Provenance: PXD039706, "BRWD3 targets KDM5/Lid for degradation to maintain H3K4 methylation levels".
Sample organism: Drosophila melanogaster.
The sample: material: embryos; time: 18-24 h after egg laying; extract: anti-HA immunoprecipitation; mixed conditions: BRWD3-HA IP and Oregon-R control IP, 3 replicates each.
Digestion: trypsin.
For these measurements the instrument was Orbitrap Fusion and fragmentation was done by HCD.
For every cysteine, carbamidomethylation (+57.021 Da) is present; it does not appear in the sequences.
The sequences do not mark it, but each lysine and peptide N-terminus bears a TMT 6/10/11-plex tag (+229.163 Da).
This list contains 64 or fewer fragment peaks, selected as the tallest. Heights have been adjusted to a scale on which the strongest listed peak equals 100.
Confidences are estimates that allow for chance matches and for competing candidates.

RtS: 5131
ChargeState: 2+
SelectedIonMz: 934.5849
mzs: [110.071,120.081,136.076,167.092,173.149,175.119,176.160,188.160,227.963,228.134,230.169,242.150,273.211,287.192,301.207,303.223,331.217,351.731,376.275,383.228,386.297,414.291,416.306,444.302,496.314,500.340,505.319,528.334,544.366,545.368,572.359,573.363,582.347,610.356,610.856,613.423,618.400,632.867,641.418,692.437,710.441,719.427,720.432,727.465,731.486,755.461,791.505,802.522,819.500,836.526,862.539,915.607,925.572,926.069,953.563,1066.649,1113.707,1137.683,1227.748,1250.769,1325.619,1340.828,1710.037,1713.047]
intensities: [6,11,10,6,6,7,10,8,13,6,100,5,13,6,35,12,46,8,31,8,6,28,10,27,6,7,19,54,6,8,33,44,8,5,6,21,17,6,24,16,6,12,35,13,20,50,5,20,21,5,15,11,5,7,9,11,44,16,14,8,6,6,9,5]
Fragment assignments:
m/z 230.169: tag ion
m/z 528.334: b3
m/z 755.461: b5
m/z 1113.707: y8
m/z 301.207: b1
m/z 376.275: y1
m/z 414.291: b2
m/z 641.418: b4
m/z 613.423: a4
m/z 802.522: y5
m/z 731.486: y4
m/z 505.319: y2
m/z 618.400: y3
m/z 1137.683: b9
m/z 1227.748: y9
m/z 273.211: a1
m/z 727.465: a5
m/z 719.427: y11-NH3²⁺
m/z 915.607: y6
m/z 1066.649: b8
m/z 953.563: b7
m/z 1250.769: b10
m/z 383.228: internal-PTLA
m/z 926.069: prec-NH3²⁺
m/z 500.340: a3
m/z 1340.828: y10
m/z 386.297: a2
m/z 228.134: internal-LN
m/z 496.314: internal-PTLAL
m/z 925.572: prec-H2O²⁺
What it could be: {"ALNLNPTLALIEK": "near certain, 99%"}
Modifications: only the fixed ones | Elemental formula: C80[13C]8H152N18[15N]2O23 | Theoretical neutral mass: 1867.1548 Da | Measured neutral mass: 1867.155 Da | Order not shown by the fragments: P6-T7